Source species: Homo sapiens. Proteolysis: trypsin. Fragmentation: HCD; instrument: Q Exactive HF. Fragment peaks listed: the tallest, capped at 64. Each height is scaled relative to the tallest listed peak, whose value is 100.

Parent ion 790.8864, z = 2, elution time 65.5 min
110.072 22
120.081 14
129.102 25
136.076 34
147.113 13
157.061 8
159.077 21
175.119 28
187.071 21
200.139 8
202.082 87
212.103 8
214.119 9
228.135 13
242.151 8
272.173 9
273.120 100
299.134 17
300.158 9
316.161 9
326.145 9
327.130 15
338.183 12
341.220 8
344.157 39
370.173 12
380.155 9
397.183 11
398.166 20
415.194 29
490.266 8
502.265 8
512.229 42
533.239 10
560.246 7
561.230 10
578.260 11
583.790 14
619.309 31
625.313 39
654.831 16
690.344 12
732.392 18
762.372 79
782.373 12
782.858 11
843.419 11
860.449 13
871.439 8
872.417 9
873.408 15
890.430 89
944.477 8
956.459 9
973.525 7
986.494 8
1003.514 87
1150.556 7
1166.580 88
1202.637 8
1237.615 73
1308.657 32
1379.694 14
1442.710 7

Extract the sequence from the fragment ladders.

Precursor neutral mass is 1579.758 Da (m/z 790.8864, charge state 2+).

y ladder as read from the C-terminus, with water plus a proton (19.018) as the base:
y1 175.119: +156.101 = R
y2 338.183: +163.064 = Y
y ion 512.229: +174.046 = tentatively S + S
y ion 625.313: +113.084 = L/I
y ion 762.372: +137.059 = H
y ion 890.430: +128.058 = Q
y ion 1003.514: +113.084 = L/I
y ion 1166.580: +163.066 = Y
y ion 1237.615: +71.035 = A
y ion 1308.657: +71.042 = A
y ion 1379.694: +71.037 = A
From the last y ion up to MH+: 201.07 = possibly N + S

From the N-terminus, the b series, with one proton (1.007) as its origin:
b2 202.082: +201.075 = possibly N + S
b3 273.120: +71.038 = A
b4 344.157: +71.037 = A
b5 415.194: +71.037 = A
b6 578.260: +163.066 = Y
b ion 956.459: +378.199 = unidentified residues

What the steps support is {201.075}AAAYLQHL{174.046}YR; they leave the rest open. Mass does not tell L from I, so L stands for either.

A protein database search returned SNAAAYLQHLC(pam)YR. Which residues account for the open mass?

The gap of 201.075 is SN, calculated 201.075.
The gap of 174.046 is C(pam), calculated 174.046.
Whole peptide: calculated 1579.757 Da, measured 1579.758.

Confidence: 90%
Peaks accounted for: 110.072 immonium H | 136.076 immonium Y | 175.119 y1 | 202.082 b2 | 214.119 int. AAA | 242.151 int. LQ | 273.120 b3 | 316.161 a4 | 326.145 b4-H2O | 327.130 b4-NH3 | 338.183 y2 | 344.157 b4 | 397.183 b5-H2O | 398.166 b5-NH3 | 415.194 b5 | 502.265 y7++ | 512.229 y3 | 560.246 b6-H2O | 561.230 b6-NH3 | 578.260 b6 | 583.790 y8++ | 619.309 y9++ | 625.313 y4 | 654.831 y10++ | 690.344 y11++ | 762.372 y5 | 782.373 parent-NH3++ | 873.408 y6-NH3 | 890.430 y6 | 956.459 b9 | 986.494 y7-NH3 | 1003.514 y7 | 1166.580 y8 | 1237.615 y9 | 1308.657 y10 | 1379.694 y11